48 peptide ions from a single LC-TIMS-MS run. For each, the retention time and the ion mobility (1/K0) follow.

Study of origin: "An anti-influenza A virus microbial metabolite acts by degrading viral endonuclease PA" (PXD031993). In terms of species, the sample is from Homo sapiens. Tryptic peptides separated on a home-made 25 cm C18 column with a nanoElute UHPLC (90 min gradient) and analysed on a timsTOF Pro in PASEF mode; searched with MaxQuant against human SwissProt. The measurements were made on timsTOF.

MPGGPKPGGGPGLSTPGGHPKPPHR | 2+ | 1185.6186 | 12.4 min | 1.262
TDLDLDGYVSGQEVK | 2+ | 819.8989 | 48.3 min | 1.092
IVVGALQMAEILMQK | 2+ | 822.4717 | 85.9 min | 1.117
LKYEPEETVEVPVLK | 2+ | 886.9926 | 49.2 min | 1.124
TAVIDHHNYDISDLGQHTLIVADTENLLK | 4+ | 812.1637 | 66.3 min | 0.927
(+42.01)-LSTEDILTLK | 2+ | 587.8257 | 61.8 min | 0.945
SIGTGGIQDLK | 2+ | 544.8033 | 29.6 min | 0.907
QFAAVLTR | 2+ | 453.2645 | 32.7 min | 0.814
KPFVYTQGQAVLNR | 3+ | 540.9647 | 31.5 min | 0.825
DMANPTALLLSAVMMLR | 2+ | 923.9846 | 89.8 min | 1.154
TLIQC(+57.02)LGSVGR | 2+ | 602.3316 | 46.7 min | 0.925
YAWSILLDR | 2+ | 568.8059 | 71.3 min | 0.909
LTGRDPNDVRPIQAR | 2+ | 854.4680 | 12.5 min | 1.099
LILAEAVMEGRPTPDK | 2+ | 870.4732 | 49.4 min | 1.189
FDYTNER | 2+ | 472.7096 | 14.2 min | 0.825
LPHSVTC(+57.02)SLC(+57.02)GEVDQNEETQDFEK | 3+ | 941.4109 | 39.9 min | 1.011
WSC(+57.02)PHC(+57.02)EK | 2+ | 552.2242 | 7.6 min | 0.870
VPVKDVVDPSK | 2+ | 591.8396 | 16.6 min | 0.909
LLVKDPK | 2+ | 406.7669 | 9.1 min | 0.815
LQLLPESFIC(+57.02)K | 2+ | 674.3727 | 69.9 min | 0.978
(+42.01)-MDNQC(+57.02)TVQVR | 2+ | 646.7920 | 28.3 min | 0.960
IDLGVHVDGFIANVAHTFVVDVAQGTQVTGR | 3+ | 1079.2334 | 89.5 min | 1.117
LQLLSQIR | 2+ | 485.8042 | 43.3 min | 0.845
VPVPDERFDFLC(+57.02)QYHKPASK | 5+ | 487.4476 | 45.9 min | 0.778
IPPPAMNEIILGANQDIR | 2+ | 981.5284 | 68.5 min | 1.192
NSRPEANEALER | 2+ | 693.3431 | 8.4 min | 0.971
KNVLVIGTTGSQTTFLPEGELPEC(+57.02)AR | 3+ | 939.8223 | 62.3 min | 1.035
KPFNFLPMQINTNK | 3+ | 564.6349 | 57.1 min | 0.794
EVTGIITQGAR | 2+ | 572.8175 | 26.7 min | 0.892
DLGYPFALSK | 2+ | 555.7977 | 58.9 min | 0.877
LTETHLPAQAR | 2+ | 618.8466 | 13.4 min | 0.942
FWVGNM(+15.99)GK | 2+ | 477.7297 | 41.9 min | 0.807
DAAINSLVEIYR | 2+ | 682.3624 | 63.6 min | 0.972
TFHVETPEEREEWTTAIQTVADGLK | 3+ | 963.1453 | 71.9 min | 1.062
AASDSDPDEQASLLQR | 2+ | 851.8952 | 28.0 min | 1.048
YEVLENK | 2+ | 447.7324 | 15.9 min | 0.811
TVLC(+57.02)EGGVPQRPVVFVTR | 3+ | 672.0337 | 47.1 min | 0.882
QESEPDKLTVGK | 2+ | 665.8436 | 12.2 min | 0.955
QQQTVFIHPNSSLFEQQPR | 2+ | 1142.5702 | 48.7 min | 1.266
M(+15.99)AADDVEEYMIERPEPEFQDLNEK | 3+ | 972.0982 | 58.7 min | 1.014
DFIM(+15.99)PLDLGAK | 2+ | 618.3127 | 77.4 min | 0.935
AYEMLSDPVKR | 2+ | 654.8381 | 28.2 min | 1.002
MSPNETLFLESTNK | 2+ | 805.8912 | 48.2 min | 1.048
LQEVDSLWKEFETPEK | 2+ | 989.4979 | 65.0 min | 1.176
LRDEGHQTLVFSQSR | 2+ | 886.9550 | 19.6 min | 1.109
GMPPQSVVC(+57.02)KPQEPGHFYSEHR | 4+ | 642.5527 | 24.4 min | 0.907
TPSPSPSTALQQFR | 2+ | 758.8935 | 42.5 min | 1.031
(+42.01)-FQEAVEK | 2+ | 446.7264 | 16.5 min | 0.859